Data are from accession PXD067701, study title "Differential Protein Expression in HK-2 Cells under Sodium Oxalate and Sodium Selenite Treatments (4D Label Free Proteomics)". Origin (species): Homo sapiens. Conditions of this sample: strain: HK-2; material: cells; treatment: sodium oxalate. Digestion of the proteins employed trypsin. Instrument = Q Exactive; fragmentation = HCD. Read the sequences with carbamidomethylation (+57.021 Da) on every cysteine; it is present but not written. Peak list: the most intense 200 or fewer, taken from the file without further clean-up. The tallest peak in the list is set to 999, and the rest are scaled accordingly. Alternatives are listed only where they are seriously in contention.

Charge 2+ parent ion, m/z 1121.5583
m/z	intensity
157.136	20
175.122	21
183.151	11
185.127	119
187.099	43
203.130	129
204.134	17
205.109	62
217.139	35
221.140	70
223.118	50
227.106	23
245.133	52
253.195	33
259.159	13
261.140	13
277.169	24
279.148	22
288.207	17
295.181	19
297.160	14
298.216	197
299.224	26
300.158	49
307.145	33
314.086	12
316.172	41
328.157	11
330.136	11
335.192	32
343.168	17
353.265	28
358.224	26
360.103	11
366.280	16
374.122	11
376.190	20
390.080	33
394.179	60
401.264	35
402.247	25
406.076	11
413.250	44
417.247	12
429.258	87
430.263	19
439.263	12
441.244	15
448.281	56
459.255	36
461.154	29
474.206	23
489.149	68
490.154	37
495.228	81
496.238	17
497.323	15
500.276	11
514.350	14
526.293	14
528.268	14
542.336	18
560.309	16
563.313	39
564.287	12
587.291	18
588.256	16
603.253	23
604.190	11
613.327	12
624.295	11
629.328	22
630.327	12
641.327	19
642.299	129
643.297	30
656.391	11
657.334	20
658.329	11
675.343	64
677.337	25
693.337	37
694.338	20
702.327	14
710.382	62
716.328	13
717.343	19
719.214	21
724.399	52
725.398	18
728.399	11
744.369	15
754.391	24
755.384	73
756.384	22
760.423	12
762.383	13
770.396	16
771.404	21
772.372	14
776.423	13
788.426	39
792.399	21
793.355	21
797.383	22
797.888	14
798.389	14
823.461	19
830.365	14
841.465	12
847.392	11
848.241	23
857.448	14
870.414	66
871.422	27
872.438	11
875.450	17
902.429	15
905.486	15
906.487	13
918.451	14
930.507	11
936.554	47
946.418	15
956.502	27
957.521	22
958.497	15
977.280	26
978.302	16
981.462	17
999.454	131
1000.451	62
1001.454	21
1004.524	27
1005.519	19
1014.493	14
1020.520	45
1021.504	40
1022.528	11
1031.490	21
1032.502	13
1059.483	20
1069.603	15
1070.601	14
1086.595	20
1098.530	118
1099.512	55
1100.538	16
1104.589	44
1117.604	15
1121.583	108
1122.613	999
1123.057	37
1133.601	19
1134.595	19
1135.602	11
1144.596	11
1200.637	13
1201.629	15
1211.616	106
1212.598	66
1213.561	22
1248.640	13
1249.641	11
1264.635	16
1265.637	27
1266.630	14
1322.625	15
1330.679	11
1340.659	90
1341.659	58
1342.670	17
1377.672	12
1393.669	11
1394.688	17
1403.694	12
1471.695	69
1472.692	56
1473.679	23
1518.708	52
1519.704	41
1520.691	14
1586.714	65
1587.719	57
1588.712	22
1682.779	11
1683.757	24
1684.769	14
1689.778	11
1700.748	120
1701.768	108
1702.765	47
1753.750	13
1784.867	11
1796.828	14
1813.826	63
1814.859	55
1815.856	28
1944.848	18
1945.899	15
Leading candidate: LALMLNDMELVEDIFTSCK [99%]
Modifications: only the fixed ones | Theoretical neutral mass: 2241.0731 Da | Mass error: +12.9 ppm | Cleavages seen: 16 of 18 | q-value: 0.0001 | Source protein: 26S proteasome non-ATPase regulatory subunit 2 (PSMD2, Q13200) | Location: 268-286 | Species: Homo sapiens | Precursor neutral mass: 2241.102 Da
Assigned peaks:
b3: 298.216
y8: 999.454
y5: 642.299
y14: 1700.748
b2: 185.127
y9: 1098.530
y10: 1211.616
y11: 1340.659
b4: 429.258
y4: 495.228
y6: 755.384
y12: 1471.695
y7: 870.414
y13: 1586.714
y15: 1813.826
y8 iso1: 1000.451
y3: 394.179
y11 iso1: 1341.659
y13 iso1: 1587.719
y12 iso1: 1472.692
internal-LM: 245.133
internal-ALM: 316.172
internal-LM-CO: 217.139
a4: 401.264
y2: 307.145
y5 iso1: 643.297
y7 iso1: 871.422
y14-NH3: 1683.757
b7-NH3: 754.391
internal-MLND: 474.206
y6 iso1: 756.384
y13 iso2: 1588.712
b7: 771.404
b9: 1031.490
y8 iso2: 1001.454
internal-DIF: 376.190
a2: 157.136
b4 iso1: 430.263
y16: 1944.848
b5: 542.336
y8-H2O: 981.462
y11 iso2: 1342.670
y11-H2O: 1322.625
y14-NH3 iso1: 1684.769
a5: 514.350
b9-NH3: 1014.493
y15-NH3: 1796.828
b9 iso1: 1032.502
y14-H2O: 1682.779
b10: 1144.596
b6: 656.391
y5-H2O: 624.295